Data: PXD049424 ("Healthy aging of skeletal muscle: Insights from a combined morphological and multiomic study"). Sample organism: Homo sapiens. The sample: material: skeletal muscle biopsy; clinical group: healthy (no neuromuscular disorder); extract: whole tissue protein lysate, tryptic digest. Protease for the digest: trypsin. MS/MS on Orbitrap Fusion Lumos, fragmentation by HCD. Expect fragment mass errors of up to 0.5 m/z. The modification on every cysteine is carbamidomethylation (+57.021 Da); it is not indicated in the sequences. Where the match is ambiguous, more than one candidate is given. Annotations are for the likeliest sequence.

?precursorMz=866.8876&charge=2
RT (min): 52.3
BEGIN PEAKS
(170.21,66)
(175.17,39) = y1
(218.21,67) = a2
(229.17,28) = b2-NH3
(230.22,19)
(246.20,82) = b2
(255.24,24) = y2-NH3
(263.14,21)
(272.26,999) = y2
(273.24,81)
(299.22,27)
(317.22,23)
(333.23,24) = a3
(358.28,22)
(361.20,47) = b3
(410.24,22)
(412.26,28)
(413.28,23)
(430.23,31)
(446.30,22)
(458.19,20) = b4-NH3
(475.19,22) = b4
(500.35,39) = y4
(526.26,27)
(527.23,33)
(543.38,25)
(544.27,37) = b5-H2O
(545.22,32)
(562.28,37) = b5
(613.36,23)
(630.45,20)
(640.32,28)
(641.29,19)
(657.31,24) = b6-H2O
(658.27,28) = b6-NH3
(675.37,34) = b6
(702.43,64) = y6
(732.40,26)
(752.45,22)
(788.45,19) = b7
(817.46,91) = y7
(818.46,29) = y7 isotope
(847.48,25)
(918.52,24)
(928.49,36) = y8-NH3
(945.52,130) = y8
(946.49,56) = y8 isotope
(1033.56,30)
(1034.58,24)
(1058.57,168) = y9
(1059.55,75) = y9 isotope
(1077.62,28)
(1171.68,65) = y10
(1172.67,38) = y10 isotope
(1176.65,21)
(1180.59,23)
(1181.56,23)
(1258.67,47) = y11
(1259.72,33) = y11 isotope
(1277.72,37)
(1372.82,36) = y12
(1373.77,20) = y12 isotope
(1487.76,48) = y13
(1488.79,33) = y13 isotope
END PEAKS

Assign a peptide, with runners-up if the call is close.
- NMDNSLLQDSDLDPR	0.90

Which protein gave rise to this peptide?
Calpain-3 (CAPN3, P20807), residues 293 to 307.

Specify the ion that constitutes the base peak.
At m/z 272.26 the ion is y2, which denotes the last 2 residues (PR), charge 1+.

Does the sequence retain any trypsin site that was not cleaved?
Missed cleavages: none.